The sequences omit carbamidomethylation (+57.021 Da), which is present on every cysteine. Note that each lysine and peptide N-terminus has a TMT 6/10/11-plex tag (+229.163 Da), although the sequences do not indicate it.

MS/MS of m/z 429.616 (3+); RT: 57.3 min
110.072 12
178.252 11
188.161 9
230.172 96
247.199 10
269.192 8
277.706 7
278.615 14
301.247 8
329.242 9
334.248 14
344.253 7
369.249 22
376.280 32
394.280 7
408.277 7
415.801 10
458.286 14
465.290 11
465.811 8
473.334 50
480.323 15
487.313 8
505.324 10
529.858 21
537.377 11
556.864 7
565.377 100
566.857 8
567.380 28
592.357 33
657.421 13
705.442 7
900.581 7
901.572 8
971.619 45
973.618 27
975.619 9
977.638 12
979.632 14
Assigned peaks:
- 376.280: y1+
- 505.324: y2+
- 592.357: y3+
- 705.442: y4+
- 901.572: y6+
- 487.313: y2-H2O+
- 565.377: b3-NH3+
- 230.172: intact tag
Possible identities:
1) RPVISEK (confidence 0.99)
Modifications: only the fixed ones | Elemental formula: C52[13C]8H105N13[15N]2O15 | Calculated mass: 1285.8124 Da | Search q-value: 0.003 | Protein: Large ribosomal subunit protein uL23 (rplW, B8G1W8) | Protein positions: 10-16 | Order not shown by the fragments: P2-V3

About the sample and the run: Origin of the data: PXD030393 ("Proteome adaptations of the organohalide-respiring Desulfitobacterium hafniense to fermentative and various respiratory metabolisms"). The sample comes from Desulfitobacterium hafniense DCB-2. The sample: strain: DCB-2; material: cells; extract: OFF-Gel peptide fraction; fraction: 11. The digestion used trypsin. Fragmentation by HCD; spectra measured on Orbitrap Fusion Lumos.